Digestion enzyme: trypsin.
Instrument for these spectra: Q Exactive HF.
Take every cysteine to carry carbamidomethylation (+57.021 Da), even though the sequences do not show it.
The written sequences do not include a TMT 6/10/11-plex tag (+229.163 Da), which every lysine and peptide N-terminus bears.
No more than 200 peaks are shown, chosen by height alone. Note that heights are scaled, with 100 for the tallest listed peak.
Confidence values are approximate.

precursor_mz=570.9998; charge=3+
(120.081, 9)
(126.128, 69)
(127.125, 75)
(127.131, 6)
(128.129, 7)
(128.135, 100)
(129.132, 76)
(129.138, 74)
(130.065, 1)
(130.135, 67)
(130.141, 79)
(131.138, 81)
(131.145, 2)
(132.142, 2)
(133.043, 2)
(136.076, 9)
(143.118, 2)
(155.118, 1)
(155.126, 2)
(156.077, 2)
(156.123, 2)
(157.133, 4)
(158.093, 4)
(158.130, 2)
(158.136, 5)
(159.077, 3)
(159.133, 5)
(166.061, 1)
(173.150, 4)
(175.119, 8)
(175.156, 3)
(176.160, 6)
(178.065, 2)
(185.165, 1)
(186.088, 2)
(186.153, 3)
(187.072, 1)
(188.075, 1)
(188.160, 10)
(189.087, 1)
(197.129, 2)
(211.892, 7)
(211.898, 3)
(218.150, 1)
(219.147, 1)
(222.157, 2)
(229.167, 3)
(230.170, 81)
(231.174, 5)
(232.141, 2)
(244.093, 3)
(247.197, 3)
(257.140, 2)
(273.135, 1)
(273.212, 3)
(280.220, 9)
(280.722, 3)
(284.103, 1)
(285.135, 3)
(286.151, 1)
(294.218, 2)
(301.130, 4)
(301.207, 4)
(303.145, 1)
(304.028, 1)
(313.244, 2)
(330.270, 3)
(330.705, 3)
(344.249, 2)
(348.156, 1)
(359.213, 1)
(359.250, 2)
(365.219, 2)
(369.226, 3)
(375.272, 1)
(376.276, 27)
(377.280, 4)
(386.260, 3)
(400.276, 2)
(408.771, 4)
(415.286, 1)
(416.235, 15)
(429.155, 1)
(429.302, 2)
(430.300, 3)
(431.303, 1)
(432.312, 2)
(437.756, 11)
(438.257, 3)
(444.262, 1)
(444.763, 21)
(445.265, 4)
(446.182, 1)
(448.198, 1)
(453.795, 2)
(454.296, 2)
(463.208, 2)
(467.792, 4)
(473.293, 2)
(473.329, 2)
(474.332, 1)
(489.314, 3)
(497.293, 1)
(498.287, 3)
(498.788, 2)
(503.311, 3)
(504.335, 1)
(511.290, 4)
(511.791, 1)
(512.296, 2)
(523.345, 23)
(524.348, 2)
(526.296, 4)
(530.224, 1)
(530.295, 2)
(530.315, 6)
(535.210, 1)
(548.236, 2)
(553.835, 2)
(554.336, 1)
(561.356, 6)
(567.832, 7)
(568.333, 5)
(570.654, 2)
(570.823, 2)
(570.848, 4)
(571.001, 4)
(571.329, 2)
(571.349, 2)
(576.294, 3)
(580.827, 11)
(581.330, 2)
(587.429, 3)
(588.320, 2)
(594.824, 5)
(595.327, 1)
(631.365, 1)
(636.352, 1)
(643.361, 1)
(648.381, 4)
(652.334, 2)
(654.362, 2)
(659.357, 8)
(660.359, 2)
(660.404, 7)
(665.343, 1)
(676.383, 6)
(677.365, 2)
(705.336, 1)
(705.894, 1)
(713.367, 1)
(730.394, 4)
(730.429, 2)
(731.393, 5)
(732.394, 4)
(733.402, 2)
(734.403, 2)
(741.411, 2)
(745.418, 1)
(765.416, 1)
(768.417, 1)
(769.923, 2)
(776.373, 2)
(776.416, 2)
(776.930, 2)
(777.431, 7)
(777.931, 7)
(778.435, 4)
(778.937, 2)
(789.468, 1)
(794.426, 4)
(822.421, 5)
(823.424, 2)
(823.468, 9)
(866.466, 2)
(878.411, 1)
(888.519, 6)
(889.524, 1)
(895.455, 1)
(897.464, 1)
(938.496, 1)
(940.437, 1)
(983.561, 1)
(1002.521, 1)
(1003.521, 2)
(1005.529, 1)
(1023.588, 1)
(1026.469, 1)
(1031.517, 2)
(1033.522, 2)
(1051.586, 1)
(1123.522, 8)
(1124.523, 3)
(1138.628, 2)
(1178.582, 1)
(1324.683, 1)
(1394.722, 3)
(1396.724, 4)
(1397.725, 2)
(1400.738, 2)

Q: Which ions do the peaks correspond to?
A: [(120.081, "F immonium"), (126.128, "tag reporter"), (127.125, "tag reporter"), (127.131, "tag reporter"), (128.129, "tag reporter"), (128.135, "tag reporter"), (129.132, "tag reporter"), (129.138, "tag reporter"), (130.135, "tag reporter"), (130.141, "tag reporter"), (131.138, "tag reporter"), (131.145, "tag reporter"), (132.142, "tag reporter 13C"), (136.076, "Y immonium"), (230.170, "intact tag"), (231.174, "intact tag 13C"), (273.212, "a1"), (301.207, "b1"), (330.705, "y3(2+)"), (359.250, "y1-NH3"), (376.276, "y1"), (377.280, "y1 13C"), (416.235, "b2"), (444.763, "b4(2+)"), (445.265, "b4(2+) 13C"), (448.198, "internal-YHF"), (523.345, "y2"), (524.348, "y2 13C"), (526.296, "b5(2+)"), (571.001, "parent(3+)"), (588.320, "internal-DKD"), (594.824, "b6(2+)"), (595.327, "b6(2+) 13C"), (636.352, "internal-KDY"), (648.381, "y6(2+)"), (659.357, "b7-H2O(2+)"), (660.404, "y3"), (705.894, "y7(2+)"), (823.468, "y4"), (888.519, "b4"), (889.524, "b4 13C"), (938.496, "y5"), (1023.588, "a5"), (1051.586, "b5")]

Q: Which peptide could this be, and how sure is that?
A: ADKDYHFK, 0.99